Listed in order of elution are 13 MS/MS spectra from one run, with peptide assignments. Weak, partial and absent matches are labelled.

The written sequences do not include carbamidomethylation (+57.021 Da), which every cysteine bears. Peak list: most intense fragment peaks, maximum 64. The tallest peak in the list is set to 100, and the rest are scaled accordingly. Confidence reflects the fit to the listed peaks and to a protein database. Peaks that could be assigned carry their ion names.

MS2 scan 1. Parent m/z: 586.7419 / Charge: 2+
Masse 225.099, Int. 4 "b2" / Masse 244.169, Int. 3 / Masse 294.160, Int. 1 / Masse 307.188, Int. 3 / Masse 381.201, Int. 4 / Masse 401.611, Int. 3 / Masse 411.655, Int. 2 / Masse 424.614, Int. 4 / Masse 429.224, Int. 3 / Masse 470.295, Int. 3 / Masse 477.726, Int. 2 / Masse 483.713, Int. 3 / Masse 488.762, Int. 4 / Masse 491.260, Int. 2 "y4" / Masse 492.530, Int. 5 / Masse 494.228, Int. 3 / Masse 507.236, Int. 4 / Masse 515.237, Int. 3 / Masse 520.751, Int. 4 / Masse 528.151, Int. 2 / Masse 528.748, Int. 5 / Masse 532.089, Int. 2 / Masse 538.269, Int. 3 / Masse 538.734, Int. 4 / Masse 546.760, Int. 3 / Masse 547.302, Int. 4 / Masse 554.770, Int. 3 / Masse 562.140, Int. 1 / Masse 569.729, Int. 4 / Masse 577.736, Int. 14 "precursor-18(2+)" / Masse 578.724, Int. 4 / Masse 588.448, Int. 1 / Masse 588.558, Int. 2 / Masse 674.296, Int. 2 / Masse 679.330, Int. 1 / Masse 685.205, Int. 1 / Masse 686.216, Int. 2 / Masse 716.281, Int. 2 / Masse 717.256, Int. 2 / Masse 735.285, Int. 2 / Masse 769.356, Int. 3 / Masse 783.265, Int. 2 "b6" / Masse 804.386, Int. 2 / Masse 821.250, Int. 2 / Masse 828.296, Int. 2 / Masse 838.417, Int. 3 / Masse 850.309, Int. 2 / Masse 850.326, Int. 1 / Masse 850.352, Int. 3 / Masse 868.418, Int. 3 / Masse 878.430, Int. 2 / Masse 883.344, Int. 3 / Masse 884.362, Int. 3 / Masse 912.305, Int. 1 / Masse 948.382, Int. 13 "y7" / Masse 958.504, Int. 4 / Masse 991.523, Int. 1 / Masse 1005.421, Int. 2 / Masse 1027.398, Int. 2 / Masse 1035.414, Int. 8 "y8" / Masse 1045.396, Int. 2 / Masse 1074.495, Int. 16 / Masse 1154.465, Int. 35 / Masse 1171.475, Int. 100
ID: HSVY[Phospho]DTTNR, probability 90%
PTMs: phosphorylation on Y4 | Calculated mass: 1171.4659 Da | Protein match: Dystonin (DST, Q03001)

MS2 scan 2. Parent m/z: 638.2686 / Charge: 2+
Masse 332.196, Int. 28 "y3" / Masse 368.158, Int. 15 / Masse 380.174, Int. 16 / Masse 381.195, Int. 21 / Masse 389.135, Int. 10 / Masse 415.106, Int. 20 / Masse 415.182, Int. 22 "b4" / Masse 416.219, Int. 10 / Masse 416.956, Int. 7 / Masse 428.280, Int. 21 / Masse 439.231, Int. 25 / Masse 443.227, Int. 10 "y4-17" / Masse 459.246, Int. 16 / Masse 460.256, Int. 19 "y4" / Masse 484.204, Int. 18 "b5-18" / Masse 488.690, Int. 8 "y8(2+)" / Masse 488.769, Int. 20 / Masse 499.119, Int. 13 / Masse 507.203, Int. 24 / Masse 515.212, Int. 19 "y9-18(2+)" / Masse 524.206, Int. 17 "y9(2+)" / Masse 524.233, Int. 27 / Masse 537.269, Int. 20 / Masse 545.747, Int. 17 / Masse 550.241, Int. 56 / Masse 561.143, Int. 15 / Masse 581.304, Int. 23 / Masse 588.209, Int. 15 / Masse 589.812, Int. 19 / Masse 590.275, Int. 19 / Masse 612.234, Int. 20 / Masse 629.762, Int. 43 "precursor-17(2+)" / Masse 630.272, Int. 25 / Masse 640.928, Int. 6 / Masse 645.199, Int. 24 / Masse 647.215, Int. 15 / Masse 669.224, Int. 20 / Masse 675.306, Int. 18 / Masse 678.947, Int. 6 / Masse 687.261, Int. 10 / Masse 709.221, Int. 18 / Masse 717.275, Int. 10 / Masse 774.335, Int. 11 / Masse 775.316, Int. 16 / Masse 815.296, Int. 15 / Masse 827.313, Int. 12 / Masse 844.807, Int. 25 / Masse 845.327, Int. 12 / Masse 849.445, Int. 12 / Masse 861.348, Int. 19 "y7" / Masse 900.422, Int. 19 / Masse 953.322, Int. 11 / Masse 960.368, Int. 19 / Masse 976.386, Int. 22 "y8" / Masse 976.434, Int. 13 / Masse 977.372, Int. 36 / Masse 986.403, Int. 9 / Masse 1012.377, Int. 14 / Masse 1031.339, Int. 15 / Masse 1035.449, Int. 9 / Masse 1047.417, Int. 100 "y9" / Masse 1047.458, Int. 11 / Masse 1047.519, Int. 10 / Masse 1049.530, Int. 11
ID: EVADSY[Phospho]AQNAK, probability 90% / EVADS[Phospho]YAQNAK, probability 5%
PTMs: phosphorylation on Y6 | Calculated mass: 1274.5180 Da | Protein match: STING ER exit protein (STEEP1, Q9H5V9)

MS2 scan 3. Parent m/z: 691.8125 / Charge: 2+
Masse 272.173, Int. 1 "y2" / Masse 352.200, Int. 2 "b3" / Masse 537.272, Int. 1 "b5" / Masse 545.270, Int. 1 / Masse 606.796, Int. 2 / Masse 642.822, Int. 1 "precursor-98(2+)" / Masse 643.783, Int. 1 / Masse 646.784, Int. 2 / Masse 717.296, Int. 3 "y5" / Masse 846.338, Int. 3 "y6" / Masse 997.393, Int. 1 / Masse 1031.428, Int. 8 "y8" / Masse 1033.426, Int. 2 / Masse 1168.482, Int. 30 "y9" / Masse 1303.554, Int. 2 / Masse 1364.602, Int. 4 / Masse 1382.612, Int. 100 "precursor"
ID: TLHGQETY[Phospho]TPR, probability 85% / TLHGQETYT[Phospho]PR, probability 10%
PTMs: phosphorylation on Y8 | Calculated mass: 1381.6027 Da | Protein match: Protein misato homolog 1 (MSTO1, Q9BUK6)

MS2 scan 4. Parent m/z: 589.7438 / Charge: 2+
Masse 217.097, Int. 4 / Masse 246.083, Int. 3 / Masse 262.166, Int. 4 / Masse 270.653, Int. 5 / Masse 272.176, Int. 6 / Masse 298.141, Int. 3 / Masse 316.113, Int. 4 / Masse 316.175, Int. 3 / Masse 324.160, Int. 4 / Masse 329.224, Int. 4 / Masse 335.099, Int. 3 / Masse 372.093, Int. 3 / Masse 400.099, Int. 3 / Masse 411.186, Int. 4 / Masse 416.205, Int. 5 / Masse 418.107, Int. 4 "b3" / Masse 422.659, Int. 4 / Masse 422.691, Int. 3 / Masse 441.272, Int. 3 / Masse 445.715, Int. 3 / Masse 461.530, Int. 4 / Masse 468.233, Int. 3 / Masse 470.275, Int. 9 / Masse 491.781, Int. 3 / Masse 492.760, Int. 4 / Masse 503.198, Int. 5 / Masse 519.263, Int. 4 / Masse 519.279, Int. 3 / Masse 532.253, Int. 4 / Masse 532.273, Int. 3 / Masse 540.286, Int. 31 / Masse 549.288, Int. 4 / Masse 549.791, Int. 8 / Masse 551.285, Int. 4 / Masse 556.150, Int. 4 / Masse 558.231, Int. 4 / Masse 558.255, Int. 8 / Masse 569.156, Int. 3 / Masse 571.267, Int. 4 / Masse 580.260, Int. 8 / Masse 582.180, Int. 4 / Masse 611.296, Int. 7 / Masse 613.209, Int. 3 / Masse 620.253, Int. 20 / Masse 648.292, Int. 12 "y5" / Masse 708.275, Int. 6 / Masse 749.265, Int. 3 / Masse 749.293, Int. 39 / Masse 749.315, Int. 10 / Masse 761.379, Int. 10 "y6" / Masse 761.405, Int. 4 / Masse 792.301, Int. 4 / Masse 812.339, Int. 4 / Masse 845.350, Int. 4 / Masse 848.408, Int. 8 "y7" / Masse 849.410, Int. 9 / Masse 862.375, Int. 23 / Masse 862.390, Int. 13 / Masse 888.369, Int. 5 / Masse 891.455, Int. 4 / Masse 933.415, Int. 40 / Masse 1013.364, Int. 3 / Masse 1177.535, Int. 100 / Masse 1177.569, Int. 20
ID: YS[Phospho]SLEQSER, probability 55% / DEALEDEDNK isolated at M+1, probability 15%

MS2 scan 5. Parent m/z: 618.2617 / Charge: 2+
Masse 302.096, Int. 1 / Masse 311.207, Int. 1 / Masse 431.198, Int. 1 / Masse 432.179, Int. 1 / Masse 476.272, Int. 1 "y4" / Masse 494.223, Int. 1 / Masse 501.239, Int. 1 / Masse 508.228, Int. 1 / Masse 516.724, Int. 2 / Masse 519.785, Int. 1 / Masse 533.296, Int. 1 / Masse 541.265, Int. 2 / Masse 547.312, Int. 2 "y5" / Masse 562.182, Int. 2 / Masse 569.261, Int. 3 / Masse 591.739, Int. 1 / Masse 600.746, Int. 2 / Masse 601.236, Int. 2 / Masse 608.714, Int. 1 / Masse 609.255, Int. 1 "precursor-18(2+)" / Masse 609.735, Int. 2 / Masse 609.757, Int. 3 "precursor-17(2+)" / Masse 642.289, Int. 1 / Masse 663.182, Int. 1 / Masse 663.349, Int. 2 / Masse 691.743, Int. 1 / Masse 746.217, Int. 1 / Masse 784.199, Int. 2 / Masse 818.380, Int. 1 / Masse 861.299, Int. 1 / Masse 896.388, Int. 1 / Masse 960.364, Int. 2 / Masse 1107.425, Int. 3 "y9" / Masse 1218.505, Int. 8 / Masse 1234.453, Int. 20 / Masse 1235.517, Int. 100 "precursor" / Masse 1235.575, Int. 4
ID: KSY[Phospho]DDAESLK, probability 55% / KSYDDAES[Phospho]LK, probability 25% / KS[Phospho]YDDAESLK, probability 10%
Protein match: DNA topoisomerase 2-beta (TOP2B, Q02880)

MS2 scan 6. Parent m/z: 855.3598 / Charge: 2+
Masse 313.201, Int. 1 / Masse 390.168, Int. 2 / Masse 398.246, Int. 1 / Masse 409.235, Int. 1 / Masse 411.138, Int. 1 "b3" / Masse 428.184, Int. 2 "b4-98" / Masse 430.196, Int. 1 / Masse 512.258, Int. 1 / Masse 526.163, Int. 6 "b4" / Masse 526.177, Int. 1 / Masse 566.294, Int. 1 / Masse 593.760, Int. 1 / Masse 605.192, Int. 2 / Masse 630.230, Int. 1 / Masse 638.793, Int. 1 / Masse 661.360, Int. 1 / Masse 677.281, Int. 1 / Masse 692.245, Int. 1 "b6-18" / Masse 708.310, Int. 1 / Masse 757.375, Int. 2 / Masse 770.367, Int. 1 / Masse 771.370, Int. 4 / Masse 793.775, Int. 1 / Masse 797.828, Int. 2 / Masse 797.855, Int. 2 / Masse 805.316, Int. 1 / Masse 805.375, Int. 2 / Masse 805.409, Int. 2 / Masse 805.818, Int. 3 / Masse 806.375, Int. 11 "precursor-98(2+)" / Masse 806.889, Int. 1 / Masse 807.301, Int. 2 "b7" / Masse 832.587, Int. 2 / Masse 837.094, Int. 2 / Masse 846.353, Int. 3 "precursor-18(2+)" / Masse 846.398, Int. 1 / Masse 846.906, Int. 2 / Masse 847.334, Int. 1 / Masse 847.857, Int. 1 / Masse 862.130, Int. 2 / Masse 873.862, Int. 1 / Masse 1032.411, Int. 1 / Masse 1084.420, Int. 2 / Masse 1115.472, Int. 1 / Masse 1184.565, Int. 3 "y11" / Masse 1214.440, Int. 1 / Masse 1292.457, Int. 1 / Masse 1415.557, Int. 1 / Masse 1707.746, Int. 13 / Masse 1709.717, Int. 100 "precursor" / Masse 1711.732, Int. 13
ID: RS[Phospho]SDPSPAGDNEIER, probability 30% / RSS[Phospho]DPSPAGDNEIER, probability 30%

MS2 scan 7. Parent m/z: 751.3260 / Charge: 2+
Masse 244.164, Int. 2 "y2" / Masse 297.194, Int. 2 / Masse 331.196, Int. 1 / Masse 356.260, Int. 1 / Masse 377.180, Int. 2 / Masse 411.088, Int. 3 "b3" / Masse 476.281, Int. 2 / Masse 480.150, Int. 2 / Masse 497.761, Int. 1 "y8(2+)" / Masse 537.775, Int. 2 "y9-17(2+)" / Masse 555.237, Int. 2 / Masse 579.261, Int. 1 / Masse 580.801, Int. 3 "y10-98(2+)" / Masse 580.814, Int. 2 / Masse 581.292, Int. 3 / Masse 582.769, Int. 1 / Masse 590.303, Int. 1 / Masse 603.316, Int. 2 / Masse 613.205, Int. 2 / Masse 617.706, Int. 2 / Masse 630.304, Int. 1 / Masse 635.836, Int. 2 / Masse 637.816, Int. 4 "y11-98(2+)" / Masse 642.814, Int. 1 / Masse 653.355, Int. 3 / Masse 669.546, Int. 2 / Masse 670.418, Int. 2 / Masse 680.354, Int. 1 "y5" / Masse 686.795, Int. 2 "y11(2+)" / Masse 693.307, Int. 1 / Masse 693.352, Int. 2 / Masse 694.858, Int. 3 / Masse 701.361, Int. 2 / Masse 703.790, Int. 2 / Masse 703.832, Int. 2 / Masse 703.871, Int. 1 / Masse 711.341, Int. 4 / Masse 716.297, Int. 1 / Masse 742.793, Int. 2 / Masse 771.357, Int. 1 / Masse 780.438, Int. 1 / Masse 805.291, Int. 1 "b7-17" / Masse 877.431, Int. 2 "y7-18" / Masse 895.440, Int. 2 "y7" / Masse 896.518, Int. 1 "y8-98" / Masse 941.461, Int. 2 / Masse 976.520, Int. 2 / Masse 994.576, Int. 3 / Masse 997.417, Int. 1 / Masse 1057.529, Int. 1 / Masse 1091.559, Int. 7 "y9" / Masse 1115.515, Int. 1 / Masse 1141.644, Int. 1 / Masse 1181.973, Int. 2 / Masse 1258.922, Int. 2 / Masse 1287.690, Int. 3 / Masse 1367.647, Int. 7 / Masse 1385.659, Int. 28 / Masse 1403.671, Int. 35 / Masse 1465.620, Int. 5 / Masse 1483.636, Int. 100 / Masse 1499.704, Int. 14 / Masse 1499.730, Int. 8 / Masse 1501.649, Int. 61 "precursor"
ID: ENS[Phospho]PVQSIRS[Phospho]PK, probability 60% / ENS[Phospho]PVQS[Phospho]IRSPK, probability 30%
Protein match: Treslin (TICRR, Q7Z2Z1)

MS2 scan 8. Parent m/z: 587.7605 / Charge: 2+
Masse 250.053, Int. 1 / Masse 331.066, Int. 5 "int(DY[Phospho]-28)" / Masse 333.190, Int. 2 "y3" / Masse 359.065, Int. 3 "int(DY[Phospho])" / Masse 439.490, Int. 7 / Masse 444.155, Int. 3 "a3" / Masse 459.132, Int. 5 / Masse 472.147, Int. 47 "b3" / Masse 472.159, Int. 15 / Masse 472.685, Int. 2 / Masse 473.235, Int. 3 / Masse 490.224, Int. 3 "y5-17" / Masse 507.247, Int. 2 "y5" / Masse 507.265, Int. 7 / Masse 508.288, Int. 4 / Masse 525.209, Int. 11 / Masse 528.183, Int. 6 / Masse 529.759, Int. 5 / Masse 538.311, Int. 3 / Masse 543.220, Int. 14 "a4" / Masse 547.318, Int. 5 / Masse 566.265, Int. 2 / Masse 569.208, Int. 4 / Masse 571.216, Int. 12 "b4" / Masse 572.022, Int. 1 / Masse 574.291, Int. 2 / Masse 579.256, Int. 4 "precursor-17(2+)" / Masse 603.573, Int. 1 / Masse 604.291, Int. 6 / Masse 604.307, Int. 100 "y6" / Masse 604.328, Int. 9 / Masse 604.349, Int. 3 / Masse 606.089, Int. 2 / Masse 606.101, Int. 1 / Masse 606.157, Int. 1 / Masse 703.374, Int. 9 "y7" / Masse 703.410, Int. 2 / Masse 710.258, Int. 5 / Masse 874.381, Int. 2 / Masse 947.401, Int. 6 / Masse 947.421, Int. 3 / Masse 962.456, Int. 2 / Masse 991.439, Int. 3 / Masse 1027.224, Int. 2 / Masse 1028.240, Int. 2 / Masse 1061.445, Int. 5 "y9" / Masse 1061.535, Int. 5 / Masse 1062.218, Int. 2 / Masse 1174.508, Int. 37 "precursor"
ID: LDY[Phospho]VPSSASR, probability 99%
PTMs: phosphorylation on Y3 | Calculated mass: 1173.5067 Da | Protein match: Protein FAM83H (FAM83H, Q6ZRV2)

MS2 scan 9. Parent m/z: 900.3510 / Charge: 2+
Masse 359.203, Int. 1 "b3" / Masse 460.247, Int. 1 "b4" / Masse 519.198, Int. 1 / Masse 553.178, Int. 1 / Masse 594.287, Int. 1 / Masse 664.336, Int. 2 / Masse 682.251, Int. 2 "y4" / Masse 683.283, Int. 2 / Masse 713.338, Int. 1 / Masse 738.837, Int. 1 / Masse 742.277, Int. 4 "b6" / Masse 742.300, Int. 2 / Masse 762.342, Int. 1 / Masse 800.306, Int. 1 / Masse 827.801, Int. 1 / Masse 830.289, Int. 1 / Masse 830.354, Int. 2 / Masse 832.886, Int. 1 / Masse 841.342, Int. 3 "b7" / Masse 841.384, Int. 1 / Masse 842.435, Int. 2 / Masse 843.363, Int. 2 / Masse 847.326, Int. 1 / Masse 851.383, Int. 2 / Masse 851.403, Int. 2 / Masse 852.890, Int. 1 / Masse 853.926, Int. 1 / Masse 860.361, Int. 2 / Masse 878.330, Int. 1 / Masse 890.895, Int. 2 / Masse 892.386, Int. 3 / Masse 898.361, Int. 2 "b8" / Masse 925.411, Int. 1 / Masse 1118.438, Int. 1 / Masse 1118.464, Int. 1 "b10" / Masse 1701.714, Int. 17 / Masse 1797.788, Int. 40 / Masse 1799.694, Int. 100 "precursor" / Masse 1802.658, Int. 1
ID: TTRTS[Phospho]DVGGYY[Phospho]YEK, probability 40% / TTRTS[Phospho]DVGGYYY[Phospho]EK, probability 40%

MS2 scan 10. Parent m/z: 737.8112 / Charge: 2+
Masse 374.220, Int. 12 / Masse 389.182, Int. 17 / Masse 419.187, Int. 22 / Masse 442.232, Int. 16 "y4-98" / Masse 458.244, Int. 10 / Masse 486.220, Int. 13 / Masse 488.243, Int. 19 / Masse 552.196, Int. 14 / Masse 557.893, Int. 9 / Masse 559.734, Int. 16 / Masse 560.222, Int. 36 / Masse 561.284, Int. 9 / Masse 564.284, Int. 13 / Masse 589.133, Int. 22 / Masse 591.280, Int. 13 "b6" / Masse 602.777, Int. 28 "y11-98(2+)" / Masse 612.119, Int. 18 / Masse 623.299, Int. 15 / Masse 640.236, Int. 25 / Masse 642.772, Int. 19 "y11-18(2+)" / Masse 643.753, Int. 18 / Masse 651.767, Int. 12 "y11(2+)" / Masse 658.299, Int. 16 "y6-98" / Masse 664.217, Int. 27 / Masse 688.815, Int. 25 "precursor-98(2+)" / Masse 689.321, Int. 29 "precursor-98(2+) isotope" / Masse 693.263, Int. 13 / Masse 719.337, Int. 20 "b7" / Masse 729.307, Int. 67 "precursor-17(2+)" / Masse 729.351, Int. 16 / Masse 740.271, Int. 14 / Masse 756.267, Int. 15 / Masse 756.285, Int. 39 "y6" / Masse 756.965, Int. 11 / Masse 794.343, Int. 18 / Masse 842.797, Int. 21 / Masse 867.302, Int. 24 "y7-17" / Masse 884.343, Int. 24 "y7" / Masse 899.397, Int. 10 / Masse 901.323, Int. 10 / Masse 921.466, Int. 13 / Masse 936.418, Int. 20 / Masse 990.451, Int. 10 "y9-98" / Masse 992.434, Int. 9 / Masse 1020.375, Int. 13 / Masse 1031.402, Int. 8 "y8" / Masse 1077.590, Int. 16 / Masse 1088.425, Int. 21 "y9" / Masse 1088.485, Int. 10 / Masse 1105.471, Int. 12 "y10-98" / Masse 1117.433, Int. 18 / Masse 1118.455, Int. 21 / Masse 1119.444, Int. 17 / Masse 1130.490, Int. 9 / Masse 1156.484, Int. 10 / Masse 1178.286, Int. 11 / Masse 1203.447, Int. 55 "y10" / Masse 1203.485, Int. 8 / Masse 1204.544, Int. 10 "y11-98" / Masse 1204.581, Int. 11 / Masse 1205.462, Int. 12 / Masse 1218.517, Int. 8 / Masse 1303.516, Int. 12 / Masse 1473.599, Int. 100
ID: TAVDGFQSES[Phospho]PEK, probability 98%
PTMs: phosphorylation on S10 | Calculated mass: 1473.6025 Da | Protein match: Chromodomain Y-like protein (CDYL, Q9Y232)

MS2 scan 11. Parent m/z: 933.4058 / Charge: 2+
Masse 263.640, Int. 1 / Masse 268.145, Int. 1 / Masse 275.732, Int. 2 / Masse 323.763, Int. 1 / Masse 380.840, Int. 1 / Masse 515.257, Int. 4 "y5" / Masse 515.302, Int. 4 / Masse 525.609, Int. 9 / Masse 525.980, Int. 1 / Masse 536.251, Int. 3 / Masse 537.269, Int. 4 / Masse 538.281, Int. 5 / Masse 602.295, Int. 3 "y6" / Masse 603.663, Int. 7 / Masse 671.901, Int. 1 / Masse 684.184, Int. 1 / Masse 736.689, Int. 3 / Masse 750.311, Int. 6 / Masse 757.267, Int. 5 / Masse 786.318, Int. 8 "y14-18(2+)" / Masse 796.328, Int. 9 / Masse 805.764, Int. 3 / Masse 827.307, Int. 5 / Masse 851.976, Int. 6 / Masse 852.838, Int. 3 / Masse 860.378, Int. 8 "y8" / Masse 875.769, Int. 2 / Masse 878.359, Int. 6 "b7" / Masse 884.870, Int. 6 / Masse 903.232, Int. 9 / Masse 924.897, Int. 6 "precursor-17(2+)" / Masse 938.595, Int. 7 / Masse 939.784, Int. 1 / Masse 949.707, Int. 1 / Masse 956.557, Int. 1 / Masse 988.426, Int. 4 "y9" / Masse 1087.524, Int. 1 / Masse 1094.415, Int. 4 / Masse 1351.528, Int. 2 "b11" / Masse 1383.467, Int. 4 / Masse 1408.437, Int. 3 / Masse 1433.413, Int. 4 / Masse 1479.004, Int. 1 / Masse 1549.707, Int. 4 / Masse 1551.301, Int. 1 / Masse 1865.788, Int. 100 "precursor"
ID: YLTGTY[Phospho]VQEESPEGGR, probability 65% / YLTGT[Phospho]YVQEESPEGGR, probability 15%

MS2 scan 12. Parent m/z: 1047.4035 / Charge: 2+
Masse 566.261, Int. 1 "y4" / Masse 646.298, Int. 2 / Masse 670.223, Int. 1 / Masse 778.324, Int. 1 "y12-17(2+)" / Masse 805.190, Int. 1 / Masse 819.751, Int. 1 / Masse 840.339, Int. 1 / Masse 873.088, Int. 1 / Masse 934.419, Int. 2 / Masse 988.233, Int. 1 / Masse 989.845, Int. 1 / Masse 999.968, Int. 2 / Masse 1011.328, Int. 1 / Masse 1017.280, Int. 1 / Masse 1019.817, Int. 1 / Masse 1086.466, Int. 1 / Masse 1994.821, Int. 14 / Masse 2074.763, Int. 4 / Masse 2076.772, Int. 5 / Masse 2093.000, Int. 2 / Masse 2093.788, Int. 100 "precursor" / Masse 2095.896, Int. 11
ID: S[Phospho]PQEEDFRCPSDEDFR, probability 50% / SPQEEDFRCPS[Phospho]DEDFR, probability 10%

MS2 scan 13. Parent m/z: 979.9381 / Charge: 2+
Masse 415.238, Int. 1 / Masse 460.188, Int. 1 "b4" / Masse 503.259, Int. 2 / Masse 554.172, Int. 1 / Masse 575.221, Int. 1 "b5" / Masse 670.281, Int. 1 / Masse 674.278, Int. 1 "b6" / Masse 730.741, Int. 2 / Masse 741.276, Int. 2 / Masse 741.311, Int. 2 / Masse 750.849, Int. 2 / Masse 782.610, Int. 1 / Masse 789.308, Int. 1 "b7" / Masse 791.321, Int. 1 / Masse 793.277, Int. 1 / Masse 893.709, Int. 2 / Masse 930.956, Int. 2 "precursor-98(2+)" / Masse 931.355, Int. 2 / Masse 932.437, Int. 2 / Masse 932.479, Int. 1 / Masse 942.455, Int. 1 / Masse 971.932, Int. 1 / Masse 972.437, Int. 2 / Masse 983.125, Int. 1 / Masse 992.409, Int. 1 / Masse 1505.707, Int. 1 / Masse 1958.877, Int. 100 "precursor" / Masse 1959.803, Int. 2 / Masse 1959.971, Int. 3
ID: DCLADVDTKPAY[Phospho]QNLR, probability 50% / DCLADVDT[Phospho]KPAYQNLR, probability 40%

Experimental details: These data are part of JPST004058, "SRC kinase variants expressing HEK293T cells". Sample: Homo sapiens. The peptides come from proteins digested with trypsin.